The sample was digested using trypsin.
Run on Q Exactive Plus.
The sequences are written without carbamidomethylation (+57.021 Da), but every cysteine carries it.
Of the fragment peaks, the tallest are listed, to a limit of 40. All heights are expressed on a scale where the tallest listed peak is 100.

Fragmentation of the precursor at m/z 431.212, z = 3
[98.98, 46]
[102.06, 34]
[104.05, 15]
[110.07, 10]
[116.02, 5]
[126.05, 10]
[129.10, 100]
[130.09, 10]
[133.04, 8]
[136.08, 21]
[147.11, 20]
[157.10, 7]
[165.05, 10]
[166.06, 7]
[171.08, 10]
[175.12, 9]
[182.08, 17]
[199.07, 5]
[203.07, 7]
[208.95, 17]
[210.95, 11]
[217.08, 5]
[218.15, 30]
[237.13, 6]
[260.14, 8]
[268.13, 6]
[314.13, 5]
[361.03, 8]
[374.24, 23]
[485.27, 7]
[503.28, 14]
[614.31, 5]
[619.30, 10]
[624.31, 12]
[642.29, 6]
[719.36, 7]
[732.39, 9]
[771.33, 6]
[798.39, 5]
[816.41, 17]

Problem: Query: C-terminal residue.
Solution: Lysine, symbol K.

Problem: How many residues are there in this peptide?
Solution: It has 12 residues.

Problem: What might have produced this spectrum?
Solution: ESMKPSEEGVAK (firm)

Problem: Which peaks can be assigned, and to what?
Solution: 102.06 (a_1) | 104.05 (Imm-M) | 129.10 (y_1-H2O) | 130.09 (y_1-NH3) | 147.11 (y_1) | 199.07 (b_2-H2O) | 217.08 (b_2) | 218.15 (y_2) | 314.13 (int PSE) | 374.24 (y_4) | 485.27 (y_5-H2O) | 503.28 (y_5) | 614.31 (y_6-H2O) | 642.29 (b_6-H2O) | 719.36 (y_7) | 771.33 (b_7-H2O) | 798.39 (y_8-H2O) | 816.41 (y_8)

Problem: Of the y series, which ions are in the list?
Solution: y1, y2, y4, y5, y7 and y8.